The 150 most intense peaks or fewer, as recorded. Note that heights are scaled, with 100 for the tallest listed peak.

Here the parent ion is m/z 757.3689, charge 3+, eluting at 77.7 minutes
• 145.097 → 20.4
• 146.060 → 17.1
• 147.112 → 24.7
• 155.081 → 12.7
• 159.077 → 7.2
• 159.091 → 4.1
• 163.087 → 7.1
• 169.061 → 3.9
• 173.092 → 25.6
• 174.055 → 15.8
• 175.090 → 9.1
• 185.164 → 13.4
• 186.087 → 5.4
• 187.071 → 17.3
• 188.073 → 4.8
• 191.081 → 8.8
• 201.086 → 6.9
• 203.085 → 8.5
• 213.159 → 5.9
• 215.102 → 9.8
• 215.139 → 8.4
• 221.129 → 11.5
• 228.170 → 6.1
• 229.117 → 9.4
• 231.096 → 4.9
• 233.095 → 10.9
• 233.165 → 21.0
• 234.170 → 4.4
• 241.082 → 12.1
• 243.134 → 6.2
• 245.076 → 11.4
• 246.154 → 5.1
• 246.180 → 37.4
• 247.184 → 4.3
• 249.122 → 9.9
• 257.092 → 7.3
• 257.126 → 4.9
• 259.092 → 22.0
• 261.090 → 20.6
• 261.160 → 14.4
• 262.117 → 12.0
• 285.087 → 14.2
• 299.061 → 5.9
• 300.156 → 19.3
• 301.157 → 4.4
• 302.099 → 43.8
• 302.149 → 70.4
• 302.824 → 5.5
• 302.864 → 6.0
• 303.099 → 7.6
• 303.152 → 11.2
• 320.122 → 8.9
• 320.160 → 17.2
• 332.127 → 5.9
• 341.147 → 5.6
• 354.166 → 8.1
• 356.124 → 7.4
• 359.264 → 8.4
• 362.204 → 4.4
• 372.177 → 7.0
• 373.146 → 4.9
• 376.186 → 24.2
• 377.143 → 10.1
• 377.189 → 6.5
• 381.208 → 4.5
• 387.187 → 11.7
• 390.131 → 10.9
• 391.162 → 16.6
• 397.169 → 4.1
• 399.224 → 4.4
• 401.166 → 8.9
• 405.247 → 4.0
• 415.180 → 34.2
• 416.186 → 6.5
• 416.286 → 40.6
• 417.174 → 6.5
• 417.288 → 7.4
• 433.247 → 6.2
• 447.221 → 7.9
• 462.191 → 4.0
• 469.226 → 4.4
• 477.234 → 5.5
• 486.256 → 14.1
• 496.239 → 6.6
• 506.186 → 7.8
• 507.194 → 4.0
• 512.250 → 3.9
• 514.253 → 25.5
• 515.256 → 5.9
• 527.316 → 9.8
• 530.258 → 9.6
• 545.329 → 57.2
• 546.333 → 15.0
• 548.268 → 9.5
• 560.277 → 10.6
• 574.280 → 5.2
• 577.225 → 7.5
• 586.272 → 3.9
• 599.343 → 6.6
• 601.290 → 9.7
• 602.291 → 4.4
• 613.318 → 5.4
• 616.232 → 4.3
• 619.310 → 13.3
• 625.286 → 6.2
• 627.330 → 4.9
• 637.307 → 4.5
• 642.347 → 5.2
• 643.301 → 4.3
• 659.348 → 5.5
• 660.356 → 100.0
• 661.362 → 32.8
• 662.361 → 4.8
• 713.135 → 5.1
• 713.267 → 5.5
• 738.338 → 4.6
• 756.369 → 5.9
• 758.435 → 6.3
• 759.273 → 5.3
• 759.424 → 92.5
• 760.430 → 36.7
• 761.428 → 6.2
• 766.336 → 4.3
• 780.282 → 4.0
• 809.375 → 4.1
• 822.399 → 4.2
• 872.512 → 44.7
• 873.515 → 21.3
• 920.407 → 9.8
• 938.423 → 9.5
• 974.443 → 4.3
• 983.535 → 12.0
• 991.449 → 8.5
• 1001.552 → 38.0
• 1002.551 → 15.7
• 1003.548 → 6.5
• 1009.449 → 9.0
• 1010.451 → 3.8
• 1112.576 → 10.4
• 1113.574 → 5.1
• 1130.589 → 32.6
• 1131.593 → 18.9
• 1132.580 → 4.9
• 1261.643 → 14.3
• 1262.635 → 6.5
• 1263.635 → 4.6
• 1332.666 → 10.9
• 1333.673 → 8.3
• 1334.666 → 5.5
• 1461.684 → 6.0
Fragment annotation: y1 +K 147.112, y2 +V 246.180, y3 +L 359.264, y4 +G 416.286, y5 +E 545.329, y6 +D 660.356, y7 +V 759.424, y8 +L 872.512, y9 +E 1001.552, y10 +E 1130.589, y11 +M 1261.643, y12 +A 1332.666, b2 +AT 173.092, b3 +F 320.160, b4 +L 433.247, b5 +D 548.268, b6 +A 619.310, b7 +W(+3.99) 809.375, b8 +E 938.423, b9 +A 1009.449, y2-H2O 228.170, y5-H2O 527.316, y6-H2O 642.347, y9-H2O 983.535, y10-H2O 1112.576, b2-H2O 155.081, b3-H2O 302.149, b5-H2O 530.258, b6-H2O 601.290, b8-H2O 920.407, b9-H2O 991.449, a2 145.097, a4 405.247, internal DA-CO 159.077, internal AM-CO 175.090, internal LV-CO 185.164, internal DA 187.071, internal EA 201.086, internal AM 203.085, internal LV 213.159, internal VD 215.102, internal EL-CO 215.139, internal TF-CO 221.129, internal LD 229.117, internal EE-CO 231.096, internal ME-CO 233.095, internal FL-CO 233.165, internal EE-H2O 241.082, internal EL 243.134, internal DE 245.076, internal TF 249.122, internal EE 259.092, internal ME 261.090, internal FL 261.160, internal AW(+3.99) 262.117, internal LDA 300.156, internal DEG 302.099, internal W(+3.99)E 320.122, internal EAM 332.127, internal EEL-H2O 354.166, internal TFL 362.204, internal EEL 372.177, internal FLD 376.186, internal DAW(+3.99) 377.143, internal MEE 390.131, internal AW(+3.99)E 391.162, internal EGLV 399.224, internal VDEG 401.166, internal DEGL 415.180, internal FLDA 447.221, internal TFLD 477.234, internal DAW(+3.99)E 506.186, imm. W 159.091, internal DA isotope 188.073, internal FL-CO isotope 234.170, y2 isotope 247.184, internal LDA isotope 301.157, internal FLD isotope 377.189, internal DEGL isotope 416.186, y4 isotope 417.288, y5 isotope 546.333, b6-H2O isotope 602.291, y6 isotope 661.362, y6 2nd isotope 662.361, y7 isotope 760.430, y7 2nd isotope 761.428, y8 isotope 873.515, y9 isotope 1002.551, y9 2nd isotope 1003.548, b9 isotope 1010.451, y10-H2O isotope 1113.574, y10 isotope 1131.593, y12 isotope 1333.673, y12 2nd isotope 1334.666
Peptide call: ATFLDAW(+3.99)EAMEELVDEGLVK, fairly confident
Modifications: oxidation to kynurenine on W7
Theoretical neutral mass: 2269.0824 Da
Precursor error: +1.1 ppm
Precursor neutral mass: 2269.085 Da

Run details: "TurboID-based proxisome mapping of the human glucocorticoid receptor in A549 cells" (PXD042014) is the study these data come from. Origin (species): Homo sapiens. Sample details: strain: A549; material: cells; extract: streptavidin pull-down of biotinylated proteins. The protease used was trypsin. Mass spectrometer Q Exactive HF, fragmentation HCD.